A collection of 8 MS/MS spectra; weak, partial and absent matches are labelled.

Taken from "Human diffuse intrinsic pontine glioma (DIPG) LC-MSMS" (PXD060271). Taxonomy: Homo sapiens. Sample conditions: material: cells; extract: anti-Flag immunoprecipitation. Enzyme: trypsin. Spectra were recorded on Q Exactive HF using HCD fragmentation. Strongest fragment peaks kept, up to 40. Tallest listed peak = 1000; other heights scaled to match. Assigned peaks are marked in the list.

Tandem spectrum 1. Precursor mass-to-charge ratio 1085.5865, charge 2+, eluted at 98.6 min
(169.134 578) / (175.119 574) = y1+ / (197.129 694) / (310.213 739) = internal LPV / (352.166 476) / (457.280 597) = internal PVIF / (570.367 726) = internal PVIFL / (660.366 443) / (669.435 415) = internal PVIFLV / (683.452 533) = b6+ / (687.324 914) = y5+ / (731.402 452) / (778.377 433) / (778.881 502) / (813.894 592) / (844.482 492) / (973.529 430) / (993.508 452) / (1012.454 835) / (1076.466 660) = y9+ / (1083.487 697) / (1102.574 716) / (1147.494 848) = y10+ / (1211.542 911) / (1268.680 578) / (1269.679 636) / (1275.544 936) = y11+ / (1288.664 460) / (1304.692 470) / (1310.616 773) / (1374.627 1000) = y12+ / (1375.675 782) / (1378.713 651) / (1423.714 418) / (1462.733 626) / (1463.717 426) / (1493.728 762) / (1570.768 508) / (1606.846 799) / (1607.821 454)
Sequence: LLPVIFLVQASGMNVYM(diox)SR, 20%; else LLPVIFLVQASGM(diox)NVYMSR, 15%
Too few site-determining ions to place the modification firmly.

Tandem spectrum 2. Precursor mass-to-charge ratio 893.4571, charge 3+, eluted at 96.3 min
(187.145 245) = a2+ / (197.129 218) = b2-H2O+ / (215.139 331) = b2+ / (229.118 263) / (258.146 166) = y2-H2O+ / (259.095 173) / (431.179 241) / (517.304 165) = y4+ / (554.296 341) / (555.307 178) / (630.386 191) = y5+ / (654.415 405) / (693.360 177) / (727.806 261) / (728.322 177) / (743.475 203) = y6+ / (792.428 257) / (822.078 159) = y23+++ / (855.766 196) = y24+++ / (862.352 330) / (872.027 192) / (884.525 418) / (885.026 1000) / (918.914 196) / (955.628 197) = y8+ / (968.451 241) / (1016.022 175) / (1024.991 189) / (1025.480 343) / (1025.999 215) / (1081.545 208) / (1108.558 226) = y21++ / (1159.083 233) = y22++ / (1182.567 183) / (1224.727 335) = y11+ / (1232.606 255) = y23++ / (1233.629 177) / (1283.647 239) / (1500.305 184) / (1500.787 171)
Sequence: ITFTGEADQAPGVEPGDIVLLLQEK and a potassium ion in place of a proton (+37.956 Da), position not fixed by the fragments, 40%

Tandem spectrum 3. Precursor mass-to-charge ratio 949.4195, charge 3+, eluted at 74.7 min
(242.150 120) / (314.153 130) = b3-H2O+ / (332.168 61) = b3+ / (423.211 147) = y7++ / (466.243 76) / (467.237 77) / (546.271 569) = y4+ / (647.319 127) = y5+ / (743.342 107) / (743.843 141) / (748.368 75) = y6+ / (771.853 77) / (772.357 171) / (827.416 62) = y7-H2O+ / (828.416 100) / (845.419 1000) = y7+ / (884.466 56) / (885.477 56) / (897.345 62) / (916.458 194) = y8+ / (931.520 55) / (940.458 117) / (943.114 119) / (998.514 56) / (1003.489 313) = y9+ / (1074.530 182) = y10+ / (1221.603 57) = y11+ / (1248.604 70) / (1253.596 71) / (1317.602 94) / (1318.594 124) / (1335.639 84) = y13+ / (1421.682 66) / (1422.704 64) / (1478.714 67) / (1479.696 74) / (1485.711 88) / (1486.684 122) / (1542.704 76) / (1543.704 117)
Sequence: MSLYSEADSGYGSYGGFASAPTTPC(pam)QK, 40%

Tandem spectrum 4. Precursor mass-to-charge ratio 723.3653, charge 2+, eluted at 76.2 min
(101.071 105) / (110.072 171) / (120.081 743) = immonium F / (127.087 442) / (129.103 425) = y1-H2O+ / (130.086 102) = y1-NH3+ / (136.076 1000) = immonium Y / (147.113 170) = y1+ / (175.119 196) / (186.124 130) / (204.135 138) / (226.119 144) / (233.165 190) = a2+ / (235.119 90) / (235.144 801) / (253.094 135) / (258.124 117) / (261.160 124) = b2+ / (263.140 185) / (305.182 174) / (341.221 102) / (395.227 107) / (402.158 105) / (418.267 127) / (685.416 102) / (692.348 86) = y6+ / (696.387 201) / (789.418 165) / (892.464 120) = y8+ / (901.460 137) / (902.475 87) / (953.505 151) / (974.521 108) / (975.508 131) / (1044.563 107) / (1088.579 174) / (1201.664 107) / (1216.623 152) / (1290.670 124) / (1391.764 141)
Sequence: FLEYSISDEITK as its M+1 isotope, 35%; else TQDEC(pam)ILHFLR, 25%
More than one peptide fits the precursor and some of the fragments.

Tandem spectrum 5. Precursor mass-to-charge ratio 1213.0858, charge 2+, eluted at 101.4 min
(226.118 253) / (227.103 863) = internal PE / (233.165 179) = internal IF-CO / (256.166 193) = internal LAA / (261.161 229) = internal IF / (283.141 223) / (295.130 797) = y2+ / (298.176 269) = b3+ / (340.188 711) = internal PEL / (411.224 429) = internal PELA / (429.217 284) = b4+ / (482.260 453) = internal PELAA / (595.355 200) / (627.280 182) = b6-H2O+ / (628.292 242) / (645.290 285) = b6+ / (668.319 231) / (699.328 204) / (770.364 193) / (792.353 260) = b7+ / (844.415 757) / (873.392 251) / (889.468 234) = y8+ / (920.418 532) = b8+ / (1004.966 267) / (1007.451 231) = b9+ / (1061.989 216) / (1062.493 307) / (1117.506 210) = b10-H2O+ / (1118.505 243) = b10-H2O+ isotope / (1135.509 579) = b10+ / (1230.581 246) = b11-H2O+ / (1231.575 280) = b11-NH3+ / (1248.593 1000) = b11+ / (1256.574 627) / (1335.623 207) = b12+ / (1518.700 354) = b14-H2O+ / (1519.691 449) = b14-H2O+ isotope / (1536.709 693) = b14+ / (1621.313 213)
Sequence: SPLMSEFQSQISSNPELAAIFE, 98%
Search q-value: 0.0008 | Cleavage: one end was not made by the enzyme | Order taken from the database: S1-L3, S5-E6, S13-N14, P15-I20, F21-E22

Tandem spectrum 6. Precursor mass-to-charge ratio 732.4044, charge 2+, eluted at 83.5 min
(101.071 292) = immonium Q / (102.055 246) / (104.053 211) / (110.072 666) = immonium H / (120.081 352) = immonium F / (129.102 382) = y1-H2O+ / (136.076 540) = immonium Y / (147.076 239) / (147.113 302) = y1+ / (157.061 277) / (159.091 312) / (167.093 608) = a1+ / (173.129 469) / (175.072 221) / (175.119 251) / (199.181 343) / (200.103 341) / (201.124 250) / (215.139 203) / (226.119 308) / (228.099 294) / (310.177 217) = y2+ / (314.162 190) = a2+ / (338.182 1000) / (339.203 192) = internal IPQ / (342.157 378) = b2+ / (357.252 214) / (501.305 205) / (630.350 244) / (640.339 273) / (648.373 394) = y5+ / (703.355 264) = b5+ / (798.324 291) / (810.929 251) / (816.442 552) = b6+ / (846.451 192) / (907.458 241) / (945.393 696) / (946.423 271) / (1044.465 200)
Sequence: H(cam)FYVVIPQIYK, 50%; else (cam)-HFYVVIPQIYK, 5%
Too few site-determining ions to place the modification firmly.

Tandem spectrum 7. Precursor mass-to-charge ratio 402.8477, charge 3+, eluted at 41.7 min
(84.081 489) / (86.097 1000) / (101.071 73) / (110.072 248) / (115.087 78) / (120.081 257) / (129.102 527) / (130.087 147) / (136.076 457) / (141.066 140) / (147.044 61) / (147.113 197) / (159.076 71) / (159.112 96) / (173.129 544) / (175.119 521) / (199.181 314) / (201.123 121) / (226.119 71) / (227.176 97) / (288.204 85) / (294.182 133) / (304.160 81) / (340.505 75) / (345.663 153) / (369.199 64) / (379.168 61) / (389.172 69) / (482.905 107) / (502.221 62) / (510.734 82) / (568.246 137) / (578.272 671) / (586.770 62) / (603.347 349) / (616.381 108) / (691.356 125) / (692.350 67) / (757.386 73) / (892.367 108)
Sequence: no confident match

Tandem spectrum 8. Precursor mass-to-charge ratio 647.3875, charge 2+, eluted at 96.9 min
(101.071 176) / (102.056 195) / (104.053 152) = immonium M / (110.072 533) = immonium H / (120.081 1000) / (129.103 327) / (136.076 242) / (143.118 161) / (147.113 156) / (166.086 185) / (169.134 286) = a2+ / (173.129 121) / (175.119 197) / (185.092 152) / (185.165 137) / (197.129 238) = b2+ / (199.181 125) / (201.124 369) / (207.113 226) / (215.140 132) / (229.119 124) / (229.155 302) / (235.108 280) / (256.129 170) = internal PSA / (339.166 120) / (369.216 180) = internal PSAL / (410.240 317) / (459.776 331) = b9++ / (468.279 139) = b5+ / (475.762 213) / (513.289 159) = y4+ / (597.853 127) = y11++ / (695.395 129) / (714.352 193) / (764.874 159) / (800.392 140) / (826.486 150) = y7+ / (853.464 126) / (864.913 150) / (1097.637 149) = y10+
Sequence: VPSALVTLHMLL, 70%